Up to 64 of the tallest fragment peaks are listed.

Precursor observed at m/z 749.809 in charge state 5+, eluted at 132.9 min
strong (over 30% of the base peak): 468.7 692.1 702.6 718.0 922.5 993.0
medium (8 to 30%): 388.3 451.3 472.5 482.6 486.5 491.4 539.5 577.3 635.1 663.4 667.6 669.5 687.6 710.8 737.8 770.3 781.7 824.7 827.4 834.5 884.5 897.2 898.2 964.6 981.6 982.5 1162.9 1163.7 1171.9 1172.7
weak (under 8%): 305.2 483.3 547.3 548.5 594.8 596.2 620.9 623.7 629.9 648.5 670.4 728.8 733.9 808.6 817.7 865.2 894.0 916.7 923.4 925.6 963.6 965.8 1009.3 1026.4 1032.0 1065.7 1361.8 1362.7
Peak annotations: y1 = 451.3, y2 = 669.5, y3 = 770.3, y4 = 884.5, y5 = 981.6, y5++ = 491.4, y15++ = 1009.3, b2 = 547.3, b3 = 648.5, b4 = 834.5, b5++ = 486.5, b8++ = 808.6, b16+++ = 827.4, b19+++ = 922.5, b21+++ = 993.0, y5-H2O = 963.6, y5-NH3 = 964.6, b6++ or y9++ = 702.6, y16+++ or b13+++ = 710.8, y18+++ or b15+++ = 781.7, b15++ or y18++ = 1171.9, y2 13C = 670.4, y5 13C = 982.5
Match: (+304.21)-IETWHK(+304.21)PDLGTLENVHGLDPNTW(+31.99)K(+304.21) - 90%
Molecular formula: C151[13C]21H265N37[15N]6O49
Monoisotopic mass: 3744.0093 Da
Protein: Phosphatidylinositol transfer protein beta isoform (PITPNB, P48739)
Residues the ladder does not order: I1-E2, K6-D8, G10-H16, G17-D19

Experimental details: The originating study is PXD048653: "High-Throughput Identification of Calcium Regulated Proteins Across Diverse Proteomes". In terms of species, the sample is from Homo sapiens. Protein digestion was performed with trypsin. Instrument and fragmentation method: Orbitrap Eclipse, CID. Fragment m/z values are accurate only to about 0.5.